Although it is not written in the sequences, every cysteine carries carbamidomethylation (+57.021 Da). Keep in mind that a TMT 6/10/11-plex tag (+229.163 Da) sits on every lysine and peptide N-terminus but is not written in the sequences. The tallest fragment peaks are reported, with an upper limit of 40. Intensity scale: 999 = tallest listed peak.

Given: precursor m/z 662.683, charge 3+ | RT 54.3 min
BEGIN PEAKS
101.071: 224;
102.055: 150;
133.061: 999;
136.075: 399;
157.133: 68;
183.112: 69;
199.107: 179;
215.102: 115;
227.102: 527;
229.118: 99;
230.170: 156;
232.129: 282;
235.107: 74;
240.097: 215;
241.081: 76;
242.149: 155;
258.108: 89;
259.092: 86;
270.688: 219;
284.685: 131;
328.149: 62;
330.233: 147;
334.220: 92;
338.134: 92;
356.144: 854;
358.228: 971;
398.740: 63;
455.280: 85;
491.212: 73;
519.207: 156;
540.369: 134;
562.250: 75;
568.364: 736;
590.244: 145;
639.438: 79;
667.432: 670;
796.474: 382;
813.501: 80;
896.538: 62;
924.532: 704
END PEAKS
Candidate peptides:
1. QPLVEQPEEYALQVN [99%]
PTMs: only the fixed ones; Formula: C86[13C]4H141N20[15N]O29; Share of listed intensity explained: 91%; Bond coverage: 8 of 14; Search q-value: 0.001; Specificity: one end was not made by the enzyme; Order taken from the database: P7-Q13
Interpreted peaks: 133.06 [y1]; 358.23 [b1]; 356.14 [PEE internal]; 568.36 [b3]; 924.53 [b6]; 667.43 [b4]; 227.10 [PE internal]; 136.08 [immonium Y]; 796.47 [b5]; 232.13 [y2]; 101.07 [immonium Q]; 240.10 [EQ-H2O internal]; 199.11 [PE-CO internal]; 230.17 [cleaved tag]; 519.21 [PEEY internal]; 242.15 [LQ internal]; 102.06 [immonium E]; 330.23 [a1]; 590.24 [PEEYA internal]; 540.37 [a3]; 215.10 [y2-NH3]; 229.12 [VE internal]; 338.13 [PEE-H2O internal]; 258.11 [EQ internal]; 259.09 [EE internal]; 455.28 [b2]; 639.44 [a4]; 241.08 [EE-H2O internal]; 235.11 [YA internal]; 896.54 [a6]

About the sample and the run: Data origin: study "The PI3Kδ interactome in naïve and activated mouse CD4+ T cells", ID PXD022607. Taxon: Mus musculus. Sample conditions: material: CD4+ T cell blasts; extract: streptavidin affinity purification; mixed: p110δ-AviTag vs control pull-down, unstimulated vs TCR-stimulated. The peptides come from proteins digested with trypsin. MS/MS on Q Exactive Plus, fragmentation by HCD.